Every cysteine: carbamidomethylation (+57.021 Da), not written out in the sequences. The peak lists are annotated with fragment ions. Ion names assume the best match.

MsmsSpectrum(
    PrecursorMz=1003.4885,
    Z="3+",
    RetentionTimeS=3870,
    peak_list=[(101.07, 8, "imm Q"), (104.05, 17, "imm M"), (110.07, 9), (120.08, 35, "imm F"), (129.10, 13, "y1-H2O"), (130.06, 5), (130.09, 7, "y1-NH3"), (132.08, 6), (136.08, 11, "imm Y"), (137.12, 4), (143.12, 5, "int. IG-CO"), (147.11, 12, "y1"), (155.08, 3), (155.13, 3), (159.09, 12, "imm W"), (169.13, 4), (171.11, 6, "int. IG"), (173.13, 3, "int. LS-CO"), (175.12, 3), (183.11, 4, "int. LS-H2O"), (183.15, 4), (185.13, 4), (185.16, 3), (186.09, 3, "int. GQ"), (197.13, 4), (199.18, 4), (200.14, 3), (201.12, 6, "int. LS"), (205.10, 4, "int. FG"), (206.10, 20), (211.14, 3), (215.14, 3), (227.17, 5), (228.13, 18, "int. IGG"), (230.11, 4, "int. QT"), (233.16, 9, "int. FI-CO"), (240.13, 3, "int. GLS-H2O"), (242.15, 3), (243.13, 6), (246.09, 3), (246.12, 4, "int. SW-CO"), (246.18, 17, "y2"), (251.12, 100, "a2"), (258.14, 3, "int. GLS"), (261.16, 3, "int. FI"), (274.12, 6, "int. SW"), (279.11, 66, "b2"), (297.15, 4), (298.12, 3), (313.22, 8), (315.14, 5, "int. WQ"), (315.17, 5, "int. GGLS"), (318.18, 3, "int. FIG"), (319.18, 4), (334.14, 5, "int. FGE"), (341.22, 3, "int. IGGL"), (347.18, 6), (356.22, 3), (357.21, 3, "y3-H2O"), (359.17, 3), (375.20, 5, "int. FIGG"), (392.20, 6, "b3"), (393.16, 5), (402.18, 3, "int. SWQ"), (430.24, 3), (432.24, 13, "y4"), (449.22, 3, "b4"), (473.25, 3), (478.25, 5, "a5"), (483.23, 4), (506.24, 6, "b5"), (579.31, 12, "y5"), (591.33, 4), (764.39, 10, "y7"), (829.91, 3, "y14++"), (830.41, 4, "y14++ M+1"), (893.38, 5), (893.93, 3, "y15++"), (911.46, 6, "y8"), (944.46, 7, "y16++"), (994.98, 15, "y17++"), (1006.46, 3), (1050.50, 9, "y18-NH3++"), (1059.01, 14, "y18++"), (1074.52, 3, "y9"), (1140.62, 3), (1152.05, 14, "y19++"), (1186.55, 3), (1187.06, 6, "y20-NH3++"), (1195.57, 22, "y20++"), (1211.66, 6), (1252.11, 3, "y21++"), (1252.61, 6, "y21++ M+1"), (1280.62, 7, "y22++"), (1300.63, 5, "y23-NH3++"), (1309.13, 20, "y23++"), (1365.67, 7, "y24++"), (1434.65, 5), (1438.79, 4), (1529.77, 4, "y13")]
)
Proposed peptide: MFIGGLSWQTTQEGLREYFGQFGEVK (almost certain, 99%)
Modifications: none | Elemental formula: C138H202N34O40S | Intensity explained: 78% | Taxon: Homo sapiens | Order not fixed by the main ion series: M1-F2, G14-E17, G20-Q21, G23-E24

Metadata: Species of origin: Homo sapiens. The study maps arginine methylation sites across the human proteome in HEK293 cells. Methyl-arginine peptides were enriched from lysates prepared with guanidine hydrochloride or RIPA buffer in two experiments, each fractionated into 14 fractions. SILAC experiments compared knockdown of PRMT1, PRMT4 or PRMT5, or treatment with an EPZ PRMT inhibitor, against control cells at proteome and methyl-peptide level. The sample: strain: HEK293; material: cells; extract: total proteome; method: SILAC labelling; fraction: 12. enzyme=trypsin. Fragmentation: HCD.